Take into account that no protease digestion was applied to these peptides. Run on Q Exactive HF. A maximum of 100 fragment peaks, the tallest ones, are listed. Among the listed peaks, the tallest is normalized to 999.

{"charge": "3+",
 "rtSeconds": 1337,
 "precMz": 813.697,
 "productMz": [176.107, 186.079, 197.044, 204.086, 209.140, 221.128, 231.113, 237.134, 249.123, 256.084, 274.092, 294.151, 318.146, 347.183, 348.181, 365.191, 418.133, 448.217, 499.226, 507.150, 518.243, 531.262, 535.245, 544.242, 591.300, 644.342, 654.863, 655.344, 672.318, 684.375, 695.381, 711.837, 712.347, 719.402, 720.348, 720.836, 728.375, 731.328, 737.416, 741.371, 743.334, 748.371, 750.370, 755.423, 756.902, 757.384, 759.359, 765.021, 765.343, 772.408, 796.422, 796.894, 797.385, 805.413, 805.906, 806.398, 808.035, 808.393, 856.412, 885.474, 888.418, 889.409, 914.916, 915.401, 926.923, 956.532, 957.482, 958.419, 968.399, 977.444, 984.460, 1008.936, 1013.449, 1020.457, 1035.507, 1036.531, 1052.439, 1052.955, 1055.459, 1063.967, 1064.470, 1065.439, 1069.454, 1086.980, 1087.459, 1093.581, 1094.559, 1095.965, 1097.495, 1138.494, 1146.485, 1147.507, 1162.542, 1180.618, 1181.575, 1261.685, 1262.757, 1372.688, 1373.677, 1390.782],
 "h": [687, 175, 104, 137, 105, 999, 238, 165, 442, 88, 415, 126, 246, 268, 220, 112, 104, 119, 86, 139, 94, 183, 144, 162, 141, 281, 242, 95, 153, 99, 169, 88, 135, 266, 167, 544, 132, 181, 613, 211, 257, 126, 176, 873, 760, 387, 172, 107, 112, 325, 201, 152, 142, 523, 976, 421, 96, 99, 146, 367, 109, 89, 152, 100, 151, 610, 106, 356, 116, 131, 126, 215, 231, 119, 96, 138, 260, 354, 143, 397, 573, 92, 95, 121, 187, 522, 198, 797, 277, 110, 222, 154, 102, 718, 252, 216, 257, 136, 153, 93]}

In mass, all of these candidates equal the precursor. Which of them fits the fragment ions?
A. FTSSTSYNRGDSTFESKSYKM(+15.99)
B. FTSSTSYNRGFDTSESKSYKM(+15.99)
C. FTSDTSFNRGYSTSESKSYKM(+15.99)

Option A: FTSSTSYNRGDSTFESKSYKM(+15.99).

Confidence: 99%
Peak annotations:
m/z 221.128: a2
m/z 1095.965: y19^2+
m/z 1064.470: b19-18^2+
m/z 249.123: b2
m/z 1063.967: y19-64^2+
m/z 958.419: y16^2+
m/z 1052.955: y18^2+ isotope
m/z 1052.439: y18^2+
m/z 318.146: b3-18
m/z 231.113: b2-18
m/z 1146.485: y20^2+
m/z 1008.936: y17^2+
m/z 741.371: y6-18
m/z 1087.459: y19-17^2+
m/z 759.359: y6
m/z 544.242: y4
m/z 672.318: y5
m/z 914.916: y15^2+
m/z 294.151: y2
m/z 1086.980: y19-18^2+
m/z 1020.457: y18-64^2+
m/z 888.418: y7
m/z 1035.507: y8
m/z 808.035: prec-17^3+
m/z 518.243: y8^2+
m/z 889.409: y7 isotope